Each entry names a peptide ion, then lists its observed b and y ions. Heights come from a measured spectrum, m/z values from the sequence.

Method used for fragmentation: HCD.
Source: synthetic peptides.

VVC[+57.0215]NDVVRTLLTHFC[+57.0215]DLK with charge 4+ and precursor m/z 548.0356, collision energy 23
1. 147.1128	1 y1
2. 199.1441	15 b2
3. 260.1969	15 y2
4. 359.1747	2 b3
5. 534.6326	1 y13^3
6. 610.9892	6 y15^3
7. 643.9818	8 b16^3
8. 664.3328	100 y16^3
9. 697.3556	20 y17^3

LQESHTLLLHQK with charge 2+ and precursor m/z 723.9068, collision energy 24
1. 147.1128	14 y1
2. 242.1499	55 b2
3. 275.1714	32 y2
4. 371.1925	18 b3
5. 412.2303	50 y3
6. 495.2982	14 y8^2
7. 525.3143	27 y4
8. 538.8142	14 y9^2
9. 586.8248	18 b10^2
10. 595.2834	27 b5
11. 603.3355	55 y10^2
12. 638.3984	23 y5
13. 650.8541	100 b11^2
14. 667.3647	27 y11^2
15. 696.3311	18 b6
16. 751.4825	23 y6
17. 809.4152	27 b7
18. 852.5302	23 y7
19. 922.4993	18 b8
20. 989.5891	23 y8
21. 1035.5834	41 b9
22. 1076.6211	27 y9
23. 1172.6422	36 b10
24. 1205.6637	36 y10

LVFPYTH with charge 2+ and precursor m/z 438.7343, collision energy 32
1. 156.0768	80 y1
2. 213.1598	64 b2
3. 257.1244	93 y2
4. 259.1239	39 y4^2
5. 332.6581	8 y5^2
6. 420.1878	30 y3
7. 517.2405	100 y4
8. 664.3090	54 y5
9. 763.3774	3 y6

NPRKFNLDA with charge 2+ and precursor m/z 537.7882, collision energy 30
1. 205.0819	22 y2
2. 212.1030	5 b2
3. 318.1660	7 y3
4. 368.2041	8 b3
5. 379.2088	11 b6^2
6. 435.7509	30 b7^2
7. 480.7667	15 y8^2
8. 493.2643	100 b8^2
9. 496.2990	13 b4
10. 643.3674	17 b5
11. 707.3723	8 y6
12. 757.4104	22 b6
13. 870.4944	7 b7

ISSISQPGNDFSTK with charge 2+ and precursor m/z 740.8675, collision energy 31
1. 147.1128	2 y1
2. 201.1234	19 b2
3. 248.1605	3 y2
4. 288.1554	15 b3
5. 335.1925	8 y3
6. 401.2395	2 b4
7. 433.2061	4 y8^2
8. 482.2609	13 y4
9. 597.2878	5 y5
10. 616.3301	2 b6
11. 711.3308	3 y6
12. 768.3522	6 y7
13. 865.4050	100 y8
14. 993.4636	2 y9
15. 1080.4956	24 y10
16. 1193.5797	3 y11
17. 1280.6117	4 y12
18. 1367.6438	3 y13

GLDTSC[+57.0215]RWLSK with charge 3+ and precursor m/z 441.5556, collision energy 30
1. 147.1128	16 y1
2. 171.1128	19 b2
3. 234.1448	26 y2
4. 286.1397	2 b3
5. 347.2289	4 y3
6. 425.2236	2 y6^2
7. 468.7396	15 y7^2
8. 519.2635	38 y8^2
9. 576.7770	100 y9^2
10. 689.4093	3 y5
11. 790.3512	3 b7
12. 849.4399	6 y6
13. 936.4720	12 y7

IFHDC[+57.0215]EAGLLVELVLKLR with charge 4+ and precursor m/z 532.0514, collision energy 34
1. 175.1190	28 y1
2. 288.2030	26 y2
3. 401.6631	19 b6^2
4. 416.2980	23 y3
5. 435.7922	42 y7^2
6. 485.3264	78 y8^2
7. 529.3820	62 y4
8. 541.8684	88 y9^2
9. 598.4105	14 y10^2
10. 626.9212	33 y11^2
11. 628.4504	62 y5
12. 673.2762	16 b5
13. 741.5345	42 y6
14. 802.3188	35 b6
15. 870.5771	100 y7
16. 873.3560	14 b7
17. 930.3774	30 b8
18. 969.6455	28 y8